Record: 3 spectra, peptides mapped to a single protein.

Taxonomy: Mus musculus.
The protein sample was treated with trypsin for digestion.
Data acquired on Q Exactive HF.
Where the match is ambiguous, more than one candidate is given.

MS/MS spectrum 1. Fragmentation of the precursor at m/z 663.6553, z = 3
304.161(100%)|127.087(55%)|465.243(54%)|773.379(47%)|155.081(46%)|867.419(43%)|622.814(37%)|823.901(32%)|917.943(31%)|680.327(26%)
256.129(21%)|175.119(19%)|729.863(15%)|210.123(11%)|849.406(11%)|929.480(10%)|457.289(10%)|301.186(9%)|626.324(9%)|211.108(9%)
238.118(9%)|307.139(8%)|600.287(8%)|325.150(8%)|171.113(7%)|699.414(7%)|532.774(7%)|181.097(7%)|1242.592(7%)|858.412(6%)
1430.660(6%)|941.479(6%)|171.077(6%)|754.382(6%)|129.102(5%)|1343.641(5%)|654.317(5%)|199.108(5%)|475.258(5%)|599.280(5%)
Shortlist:
1) GPTSTSVDSIDGTPVRDER (confidence 99%)
Ions assigned: a2 (127.087), b2 (155.081), internal PT-CO (171.113), y1 (175.119), internal PT-H2O (181.097), internal PT (199.108), b3-H2O (238.118), b3 (256.129), y2 (304.161), b4-H2O (325.150), y8²⁺ (465.243), y11²⁺ (622.814), y12²⁺ (680.327), y13²⁺ (729.863), y6-NH3 (754.382), y14²⁺ (773.379), y15²⁺ (823.901), y16-H2O²⁺ (858.412), y16²⁺ (867.419), y17²⁺ (917.943), y8 (929.480)

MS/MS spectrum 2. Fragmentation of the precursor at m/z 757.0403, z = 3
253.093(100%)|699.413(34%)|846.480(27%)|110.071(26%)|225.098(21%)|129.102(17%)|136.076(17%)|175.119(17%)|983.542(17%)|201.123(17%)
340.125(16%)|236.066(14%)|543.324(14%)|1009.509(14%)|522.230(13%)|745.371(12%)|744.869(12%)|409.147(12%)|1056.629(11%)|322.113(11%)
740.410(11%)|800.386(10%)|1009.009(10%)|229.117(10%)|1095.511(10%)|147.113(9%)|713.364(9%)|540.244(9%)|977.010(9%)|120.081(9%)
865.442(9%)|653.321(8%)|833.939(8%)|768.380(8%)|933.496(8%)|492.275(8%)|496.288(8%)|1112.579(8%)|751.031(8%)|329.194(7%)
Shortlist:
1) DHSSLLQGTM[Oxidation]AEHFGVLTGPR (confidence 99%)
Ions assigned: H immonium (110.071), F immonium (120.081), y1 (175.119), internal SL (201.123), a2 (225.098), b2 (253.093), b3-H2O (322.113), y3 (329.194), b3 (340.125), b4-H2O (409.147), y9²⁺ (492.275), b5-H2O (522.230), b5 (540.244), y5 (543.324), b6 (653.321), y7 (699.413), y14²⁺ (744.869), y14²⁺ M+1 (745.371), precursor-H2O³⁺ (751.031), y15-NH3²⁺ (800.386), y8 (846.480), y16²⁺ (865.442), y19-CH4SO²⁺ (977.010), y9 (983.542), y19²⁺ (1009.009), y19²⁺ M+1 (1009.509), y10 (1112.579)

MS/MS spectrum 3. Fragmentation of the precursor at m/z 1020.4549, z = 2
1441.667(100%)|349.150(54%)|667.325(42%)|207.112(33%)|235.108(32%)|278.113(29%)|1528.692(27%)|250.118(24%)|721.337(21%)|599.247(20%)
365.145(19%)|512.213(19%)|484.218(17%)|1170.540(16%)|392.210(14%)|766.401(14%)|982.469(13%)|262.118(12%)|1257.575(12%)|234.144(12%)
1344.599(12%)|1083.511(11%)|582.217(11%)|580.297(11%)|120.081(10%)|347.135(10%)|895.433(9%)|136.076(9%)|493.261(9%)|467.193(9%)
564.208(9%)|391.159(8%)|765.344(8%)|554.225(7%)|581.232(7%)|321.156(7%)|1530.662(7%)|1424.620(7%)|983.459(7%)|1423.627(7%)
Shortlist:
1) SFNYSPSSSTSEVSSTSASK (confidence 99%)
Ions assigned: F immonium (120.081), Y immonium (136.076), a2 (207.112), y2 (234.144), b2 (235.108), internal NY-CO (250.118), internal FN (262.118), internal NY (278.113), a3 (321.156), internal NYS-H2O (347.135), b3 (349.150), internal NYS (365.145), y4 (392.210), a4 (484.218), y5 (493.261), b4 (512.213), y6 (580.297), b5-H2O (581.232), b5-NH3 (582.217), b5 (599.247), y7 (667.325), y15²⁺ (721.337), y8 (766.401), y9 (895.433), y10 (982.469), y11 (1083.511), y12 (1170.540), y13 (1257.575), y14 (1344.599), y15-NH3 (1424.620), y15 (1441.667), y16 (1528.692)

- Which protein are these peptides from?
  Regulation of nuclear pre-mRNA domain-containing protein 2 (Rprd2, Q6NXI6).

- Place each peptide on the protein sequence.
  SFNYSPSSSTSEVSSTSASK (608-627), GPTSTSVDSIDGTPVRDER (730-748), DHSSLLQGTMAEHFGVLTGPR (1344-1364).

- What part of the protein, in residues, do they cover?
  4% of the protein: 60 of 1469 residues.